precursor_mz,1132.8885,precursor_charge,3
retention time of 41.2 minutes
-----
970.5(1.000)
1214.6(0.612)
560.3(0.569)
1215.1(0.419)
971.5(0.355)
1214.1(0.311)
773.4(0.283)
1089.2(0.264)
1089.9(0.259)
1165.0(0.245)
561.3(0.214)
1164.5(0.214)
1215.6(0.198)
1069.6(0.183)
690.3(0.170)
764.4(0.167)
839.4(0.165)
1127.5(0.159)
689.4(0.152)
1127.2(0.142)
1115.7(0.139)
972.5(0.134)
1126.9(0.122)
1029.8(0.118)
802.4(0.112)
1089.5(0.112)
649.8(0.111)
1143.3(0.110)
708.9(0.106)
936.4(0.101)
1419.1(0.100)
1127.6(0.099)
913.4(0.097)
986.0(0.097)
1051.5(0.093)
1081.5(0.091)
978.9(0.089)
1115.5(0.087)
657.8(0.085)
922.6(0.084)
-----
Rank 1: VELDEEEVKAATTEPTEVEEVVPALEPTETL 0.90
Mods: none
Elemental formula: C147H238N32O59
Calculated monoisotopic mass: 3395.6607 Da
Share of listed intensity explained: 50%
Backbone bonds with an ion: 9 of 30
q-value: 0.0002
Source protein: Bcl-2-like protein 13 (BCL2L13, Q9BXK5)
Position in protein: 378-408
Species: Homo sapiens
Neutral mass: 3395.644 Da
Fragment matches: y5 (560.3), y6 (689.4), y7 (802.4), y9 (970.5), y10 (1069.6), b12++ (657.8), b17++ (936.4), b18++ (986.0), b20++ (1115.5), b21++ (1165.0), b22++ (1214.6), b26++ (1419.1), precursor-H2O+++ (1127.2), y5 isotope (561.3), y9 isotope (971.5)

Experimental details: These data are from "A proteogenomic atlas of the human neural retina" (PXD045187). This one is from Homo sapiens. Sample details: material: neural retina; clinical group: healthy (no visual impairment). Enzyme used for proteolysis: chymotrypsin. Data acquired on timsTOF Pro 2. Fragment m/z values are accurate only to about 0.5.